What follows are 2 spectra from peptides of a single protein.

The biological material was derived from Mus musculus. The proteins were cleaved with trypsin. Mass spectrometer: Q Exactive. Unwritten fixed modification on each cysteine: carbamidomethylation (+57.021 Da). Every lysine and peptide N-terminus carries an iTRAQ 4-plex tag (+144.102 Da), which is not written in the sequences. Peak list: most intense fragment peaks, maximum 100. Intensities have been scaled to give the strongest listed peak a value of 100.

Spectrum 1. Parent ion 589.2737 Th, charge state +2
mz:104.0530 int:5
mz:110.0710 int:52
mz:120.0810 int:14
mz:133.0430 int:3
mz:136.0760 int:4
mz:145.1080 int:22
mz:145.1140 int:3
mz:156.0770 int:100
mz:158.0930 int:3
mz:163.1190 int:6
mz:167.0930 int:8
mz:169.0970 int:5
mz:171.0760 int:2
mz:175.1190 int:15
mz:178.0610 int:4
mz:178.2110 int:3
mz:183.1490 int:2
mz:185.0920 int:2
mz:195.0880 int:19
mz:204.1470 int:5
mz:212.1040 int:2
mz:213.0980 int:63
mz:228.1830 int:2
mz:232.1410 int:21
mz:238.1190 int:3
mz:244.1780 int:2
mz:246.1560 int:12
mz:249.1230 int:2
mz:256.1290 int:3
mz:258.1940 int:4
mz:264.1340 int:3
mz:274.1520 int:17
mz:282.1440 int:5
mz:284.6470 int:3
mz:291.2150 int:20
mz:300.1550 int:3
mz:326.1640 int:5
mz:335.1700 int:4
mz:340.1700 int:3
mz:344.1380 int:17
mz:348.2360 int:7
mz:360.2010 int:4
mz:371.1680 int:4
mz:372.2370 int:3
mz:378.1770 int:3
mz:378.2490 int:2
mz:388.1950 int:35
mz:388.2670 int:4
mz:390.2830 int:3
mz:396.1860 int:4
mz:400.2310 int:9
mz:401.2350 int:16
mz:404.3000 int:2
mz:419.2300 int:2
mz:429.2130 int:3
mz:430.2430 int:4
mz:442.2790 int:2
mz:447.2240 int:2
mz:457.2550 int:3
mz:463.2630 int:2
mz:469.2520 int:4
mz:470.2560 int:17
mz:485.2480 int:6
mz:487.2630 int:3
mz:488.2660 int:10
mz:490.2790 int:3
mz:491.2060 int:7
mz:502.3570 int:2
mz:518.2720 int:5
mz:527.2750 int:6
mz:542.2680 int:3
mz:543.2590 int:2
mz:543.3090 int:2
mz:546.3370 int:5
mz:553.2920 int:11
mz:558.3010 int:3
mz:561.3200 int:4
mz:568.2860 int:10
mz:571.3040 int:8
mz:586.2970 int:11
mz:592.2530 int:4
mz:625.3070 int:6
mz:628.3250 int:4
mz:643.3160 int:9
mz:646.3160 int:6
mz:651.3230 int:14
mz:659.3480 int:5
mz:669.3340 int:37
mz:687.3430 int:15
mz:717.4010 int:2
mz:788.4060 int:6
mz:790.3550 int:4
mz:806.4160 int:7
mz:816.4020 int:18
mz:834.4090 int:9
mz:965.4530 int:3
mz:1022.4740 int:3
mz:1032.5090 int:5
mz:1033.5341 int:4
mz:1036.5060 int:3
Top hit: ENPTTFMGH, confident
Assignments: {"imm(M)": 104.0530, "imm(H)": 110.0710, "imm(F)": 120.0810, "intact tag": 145.1080, "y1": 156.0770, "y2-H2O": 195.0880, "internal-NP": 212.1040, "y2": 213.0980, "a1": 246.1560, "internal-TF": 249.1230, "b1": 274.1520, "internal-PTT-H2O": 282.1440, "internal-PTT": 300.1550, "y3": 344.1380, "a2": 360.2010, "b2-NH3": 371.1680, "b2": 388.1950, "internal-PTTF": 447.2240, "a3": 457.2550, "b3": 485.2480, "y4": 491.2060, "a4": 558.3010, "b4-H2O": 568.2860, "b4": 586.2970, "y5": 592.2530, "a5": 659.3480, "b5-H2O": 669.3340, "b5": 687.3430, "y7": 790.3550, "a6": 806.4160, "b6-H2O": 816.4020, "b6": 834.4090, "b7": 965.4530, "b8": 1022.4740}

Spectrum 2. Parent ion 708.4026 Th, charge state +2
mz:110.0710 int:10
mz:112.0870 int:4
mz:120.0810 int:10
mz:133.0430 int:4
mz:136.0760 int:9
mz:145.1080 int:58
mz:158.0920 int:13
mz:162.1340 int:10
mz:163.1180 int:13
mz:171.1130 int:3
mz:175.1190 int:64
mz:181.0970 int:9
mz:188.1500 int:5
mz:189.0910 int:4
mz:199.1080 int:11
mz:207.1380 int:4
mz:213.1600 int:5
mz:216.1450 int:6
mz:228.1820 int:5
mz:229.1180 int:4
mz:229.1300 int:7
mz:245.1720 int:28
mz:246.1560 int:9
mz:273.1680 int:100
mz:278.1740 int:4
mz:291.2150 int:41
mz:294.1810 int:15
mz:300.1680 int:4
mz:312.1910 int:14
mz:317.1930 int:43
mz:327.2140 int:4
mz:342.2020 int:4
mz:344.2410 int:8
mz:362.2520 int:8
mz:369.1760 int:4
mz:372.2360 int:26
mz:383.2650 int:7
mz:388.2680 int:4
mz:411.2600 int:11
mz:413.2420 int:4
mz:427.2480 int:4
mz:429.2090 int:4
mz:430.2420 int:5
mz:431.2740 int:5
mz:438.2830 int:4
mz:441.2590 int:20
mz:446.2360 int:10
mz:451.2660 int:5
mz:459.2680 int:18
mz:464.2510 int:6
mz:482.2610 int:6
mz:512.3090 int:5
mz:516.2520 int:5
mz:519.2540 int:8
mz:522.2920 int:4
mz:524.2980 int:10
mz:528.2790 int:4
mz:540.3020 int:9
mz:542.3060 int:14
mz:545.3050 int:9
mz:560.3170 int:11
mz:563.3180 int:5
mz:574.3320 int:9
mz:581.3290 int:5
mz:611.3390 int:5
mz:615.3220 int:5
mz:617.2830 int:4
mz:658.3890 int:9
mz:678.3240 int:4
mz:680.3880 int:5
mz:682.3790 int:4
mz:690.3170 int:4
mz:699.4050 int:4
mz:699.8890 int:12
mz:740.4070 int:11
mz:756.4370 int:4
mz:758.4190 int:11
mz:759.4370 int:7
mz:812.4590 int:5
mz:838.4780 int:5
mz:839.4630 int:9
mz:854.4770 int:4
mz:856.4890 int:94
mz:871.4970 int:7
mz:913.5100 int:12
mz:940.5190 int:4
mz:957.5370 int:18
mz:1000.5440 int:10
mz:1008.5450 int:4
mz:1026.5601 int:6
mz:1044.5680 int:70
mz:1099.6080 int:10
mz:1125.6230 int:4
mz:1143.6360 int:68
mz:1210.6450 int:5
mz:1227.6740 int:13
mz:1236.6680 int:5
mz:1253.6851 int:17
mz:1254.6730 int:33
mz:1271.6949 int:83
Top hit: QVSTPTLVEAAR, confident
Assignments: {"imm(R-NH3)": 112.0870, "intact tag": 145.1080, "y1-NH3": 158.0920, "internal-TP-CO": 171.1130, "y1": 175.1190, "internal-TP-H2O": 181.0970, "internal-TP": 199.1080, "internal-LV": 213.1600, "internal-VE": 229.1180, "y2-NH3": 229.1300, "a1": 245.1720, "y2": 246.1560, "b1": 273.1680, "internal-PTL-H2O": 294.1810, "y3-NH3": 300.1680, "internal-PTL": 312.1910, "y3": 317.1930, "internal-LVE": 342.2020, "a2": 344.2410, "b2": 372.2360, "internal-PTLV": 411.2600, "internal-TPTL": 413.2420, "y4-NH3": 429.2090, "a3": 431.2740, "b3-H2O": 441.2590, "y4": 446.2360, "b3": 459.2680, "y5-NH3": 528.2790, "internal-PTLVE": 540.3020, "b4-H2O": 542.3060, "y5": 545.3050, "b4": 560.3170, "y11-H2O++": 563.3180, "internal-PTLVEA": 611.3390, "y6": 658.3890, "p-NH3++": 699.8890, "b6-H2O": 740.4070, "b6": 758.4190, "y7": 759.4370, "y8-H2O": 838.4780, "y8-NH3": 839.4630, "b7-NH3": 854.4770, "y8": 856.4890, "b7": 871.4970, "y9-NH3": 940.5190, "y9": 957.5370, "y10-H2O": 1026.5601, "y10": 1044.5680, "b9": 1099.6080, "y11-H2O": 1125.6230, "y11": 1143.6360}

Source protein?
Albumin (Alb, P07724).

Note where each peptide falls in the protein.
ENPTTFMGH (153-161), QVSTPTLVEAAR (441-452).

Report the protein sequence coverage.
3% (21 of 608 residues).